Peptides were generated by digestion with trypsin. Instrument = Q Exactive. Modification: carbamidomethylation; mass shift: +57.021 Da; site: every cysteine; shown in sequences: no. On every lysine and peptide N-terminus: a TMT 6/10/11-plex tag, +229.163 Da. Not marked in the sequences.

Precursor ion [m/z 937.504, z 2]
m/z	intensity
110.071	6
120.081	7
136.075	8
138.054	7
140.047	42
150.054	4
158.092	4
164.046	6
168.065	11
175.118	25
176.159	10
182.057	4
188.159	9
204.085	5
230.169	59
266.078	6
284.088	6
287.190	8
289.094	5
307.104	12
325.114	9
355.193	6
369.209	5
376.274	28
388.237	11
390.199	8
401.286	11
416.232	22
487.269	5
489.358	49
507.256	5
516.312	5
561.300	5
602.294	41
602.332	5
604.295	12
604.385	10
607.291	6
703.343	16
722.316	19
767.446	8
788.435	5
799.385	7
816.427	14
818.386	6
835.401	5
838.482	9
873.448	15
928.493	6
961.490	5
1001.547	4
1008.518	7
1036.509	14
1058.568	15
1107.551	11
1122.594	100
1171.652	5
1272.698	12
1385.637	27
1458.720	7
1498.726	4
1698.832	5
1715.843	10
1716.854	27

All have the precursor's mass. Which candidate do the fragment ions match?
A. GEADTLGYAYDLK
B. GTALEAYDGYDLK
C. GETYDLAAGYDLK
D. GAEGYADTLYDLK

Answer: A, GEADTLGYAYDLK.

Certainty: near certain
Fragment assignments:
376.274  y1
489.358  y2
604.385  y3
767.446  y4
838.482  y5
1001.547  y6
1058.568  y7
1171.652  y8
1272.698  y9
287.190  b1
416.232  b2
487.269  b3
602.294  b4
703.343  b5
816.427  b6
873.448  b7
1036.509  b8
1107.551  b9
1385.637  b11
1498.726  b12
388.237  a2
788.435  a6
1008.518  a8
928.493  prec-18(2+)
136.075  imm. Y
230.169  tag ion